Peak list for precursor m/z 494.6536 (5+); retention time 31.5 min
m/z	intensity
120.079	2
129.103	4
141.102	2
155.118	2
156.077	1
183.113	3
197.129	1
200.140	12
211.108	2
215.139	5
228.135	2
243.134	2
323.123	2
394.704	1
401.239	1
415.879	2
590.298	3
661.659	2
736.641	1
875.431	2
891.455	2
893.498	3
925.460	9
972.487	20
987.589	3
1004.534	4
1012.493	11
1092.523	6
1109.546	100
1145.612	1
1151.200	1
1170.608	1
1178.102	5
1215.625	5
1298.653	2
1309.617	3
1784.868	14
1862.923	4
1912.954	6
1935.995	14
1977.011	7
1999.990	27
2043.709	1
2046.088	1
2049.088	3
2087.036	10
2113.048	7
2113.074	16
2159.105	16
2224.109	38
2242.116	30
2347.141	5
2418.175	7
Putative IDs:
- NLELSKFRM[Oxidation]PQPSSGRESPRH	high, 99%
Modifications: oxidation on M9
Formula: C104H169N35O33S
Calculated monoisotopic mass: 2468.2343 Da
Error: -1.1 ppm
Share of listed intensity explained: 71%
Backbone bonds with an ion: 10 of 20
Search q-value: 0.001
Source protein: NADH dehydrogenase [ubiquinone] flavoprotein 3, mitochondrial (NDUFV3, P56181)
Organism: Homo sapiens
Order taken from the database: F7-Q11, S14-R20
Fragment ions:
ion	m/z
imm F	120.079
y1	156.077
a2	200.140
b2-NH3	211.108
internal LE-CO	215.139
b2	228.135
internal LE	243.134
y8	925.460
y9	1012.493
y10-NH3	1092.523
y10	1109.546
y20^2	1178.102
b10-NH3	1215.625
y15	1784.868
y16	1912.954
y17-CH4SO	1935.995
y17	1999.990
y18-CH4SO	2049.088
y18	2113.074
y19-H2O	2224.109
y19	2242.116

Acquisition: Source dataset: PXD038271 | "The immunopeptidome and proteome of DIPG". The sample was taken from Homo sapiens. Experimental condition: strain: SU-DIPG35; material: cultured cells; health: diffuse intrinsic pontine glioma; medium: tumor stem medium; extract: HLA-A2 peptide pull-down (BB7.2); method: Q Exactive Plus, nanoLC-MS/MS DDA. Keep in mind that nobody digested this sample with a protease before measuring it.